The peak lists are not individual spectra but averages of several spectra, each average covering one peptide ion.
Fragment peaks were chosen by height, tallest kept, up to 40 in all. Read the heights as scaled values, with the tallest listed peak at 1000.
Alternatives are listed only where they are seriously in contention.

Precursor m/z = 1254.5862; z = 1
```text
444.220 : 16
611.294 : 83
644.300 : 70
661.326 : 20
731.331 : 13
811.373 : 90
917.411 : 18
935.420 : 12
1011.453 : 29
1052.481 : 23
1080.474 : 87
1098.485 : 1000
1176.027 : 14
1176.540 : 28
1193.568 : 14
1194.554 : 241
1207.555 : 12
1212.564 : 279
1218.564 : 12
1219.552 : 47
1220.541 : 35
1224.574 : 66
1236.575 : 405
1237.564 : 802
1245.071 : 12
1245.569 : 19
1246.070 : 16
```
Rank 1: SRAEAESWYR - 0.99
Cleavages seen: 6 of 9 | Residues the ladder does not order: S1-R2, A3-E4, A5-E6
Ion assignments:
```text
444.220 : 16 <b4>
611.294 : 83 <y4>
644.300 : 70 <b6>
661.326 : 20 <unknown>
731.331 : 13 <b7>
811.373 : 90 <y6>
917.411 : 18 <b8>
935.420 : 12 <unknown>
1011.453 : 29 <y8>
1052.481 : 23 <a9>
1080.474 : 87 <b9>
1098.485 : 1000 <unknown>
1176.027 : 14 <unknown>
1176.540 : 28 <unknown>
1193.568 : 14 <unknown>
1194.554 : 241 <unknown>
1207.555 : 12 <unknown>
1212.564 : 279 <unknown>
1218.564 : 12 <unknown>
1219.552 : 47 <unknown>
1220.541 : 35 <unknown>
1224.574 : 66 <unknown>
1236.575 : 405 <p-H2O>
1237.564 : 802 <p-NH3>
1245.071 : 12 <unknown>
1245.569 : 19 <unknown>
1246.070 : 16 <unknown>
```

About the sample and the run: Biological source: Homo sapiens. Fragmentation method: HCD.